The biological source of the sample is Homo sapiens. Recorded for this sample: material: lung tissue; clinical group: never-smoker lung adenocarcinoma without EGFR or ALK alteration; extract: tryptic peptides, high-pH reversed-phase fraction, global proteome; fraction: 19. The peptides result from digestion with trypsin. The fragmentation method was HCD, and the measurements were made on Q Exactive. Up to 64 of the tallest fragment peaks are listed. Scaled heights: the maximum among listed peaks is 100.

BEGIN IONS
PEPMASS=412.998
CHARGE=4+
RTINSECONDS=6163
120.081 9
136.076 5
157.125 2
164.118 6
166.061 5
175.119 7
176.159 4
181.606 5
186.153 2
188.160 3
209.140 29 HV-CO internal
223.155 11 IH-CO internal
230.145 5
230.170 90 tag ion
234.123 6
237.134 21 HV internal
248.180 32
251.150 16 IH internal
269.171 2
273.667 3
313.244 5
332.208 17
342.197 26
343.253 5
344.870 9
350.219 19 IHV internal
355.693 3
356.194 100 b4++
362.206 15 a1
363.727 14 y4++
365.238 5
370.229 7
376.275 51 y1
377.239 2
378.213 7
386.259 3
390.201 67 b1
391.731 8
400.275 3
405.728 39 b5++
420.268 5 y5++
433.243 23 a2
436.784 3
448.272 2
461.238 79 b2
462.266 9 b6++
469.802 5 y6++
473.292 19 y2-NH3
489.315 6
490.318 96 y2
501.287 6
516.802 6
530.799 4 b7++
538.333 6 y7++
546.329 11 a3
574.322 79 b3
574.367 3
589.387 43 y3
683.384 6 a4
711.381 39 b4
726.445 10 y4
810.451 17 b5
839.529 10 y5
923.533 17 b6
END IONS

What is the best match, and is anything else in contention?
1) [TMT6plex]-C[Carbamidomethyl]AIHVLHVNK[TMT6plex] 99%